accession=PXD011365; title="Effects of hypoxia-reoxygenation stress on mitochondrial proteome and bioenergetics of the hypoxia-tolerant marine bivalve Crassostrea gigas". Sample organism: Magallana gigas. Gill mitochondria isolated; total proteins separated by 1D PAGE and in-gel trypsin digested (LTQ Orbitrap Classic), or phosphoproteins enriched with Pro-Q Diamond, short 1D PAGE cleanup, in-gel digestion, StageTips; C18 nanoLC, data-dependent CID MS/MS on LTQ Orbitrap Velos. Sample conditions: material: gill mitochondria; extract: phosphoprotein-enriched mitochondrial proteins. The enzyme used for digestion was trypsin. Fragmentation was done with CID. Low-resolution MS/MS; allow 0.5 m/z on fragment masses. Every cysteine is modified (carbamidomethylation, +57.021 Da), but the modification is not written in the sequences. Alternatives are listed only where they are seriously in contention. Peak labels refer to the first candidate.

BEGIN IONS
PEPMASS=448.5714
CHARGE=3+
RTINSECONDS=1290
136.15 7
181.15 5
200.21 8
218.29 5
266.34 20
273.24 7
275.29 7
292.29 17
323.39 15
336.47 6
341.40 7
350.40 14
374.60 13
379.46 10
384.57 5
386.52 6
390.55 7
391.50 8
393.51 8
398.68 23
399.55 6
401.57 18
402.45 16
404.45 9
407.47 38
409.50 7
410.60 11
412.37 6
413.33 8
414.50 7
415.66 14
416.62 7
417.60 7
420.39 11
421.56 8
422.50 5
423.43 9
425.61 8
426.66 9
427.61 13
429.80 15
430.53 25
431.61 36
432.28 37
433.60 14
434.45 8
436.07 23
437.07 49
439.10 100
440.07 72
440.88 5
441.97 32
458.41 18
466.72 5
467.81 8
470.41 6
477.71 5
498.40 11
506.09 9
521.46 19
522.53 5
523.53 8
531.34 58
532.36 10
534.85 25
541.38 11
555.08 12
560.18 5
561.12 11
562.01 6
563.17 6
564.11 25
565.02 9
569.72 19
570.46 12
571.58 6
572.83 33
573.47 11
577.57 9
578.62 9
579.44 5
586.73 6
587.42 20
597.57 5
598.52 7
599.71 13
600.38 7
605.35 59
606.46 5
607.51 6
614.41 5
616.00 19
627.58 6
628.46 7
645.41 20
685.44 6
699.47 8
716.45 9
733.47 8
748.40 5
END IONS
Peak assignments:
ion	m/z
b2+ or y2-H2O+	200.21
y5++	266.34
y6++	323.39
b8++	407.47
y5+	531.34
y5+ isotope	532.36
b5+	541.38
y11++	572.83
y6+	645.41
b7+	699.47
y7+	716.45
Plausible peptides: {"AKPIMSANPSEAK": "99%"}
Modified residues: none
Chemical formula: C57H98N16O19S
Precursor error: +0.7 ppm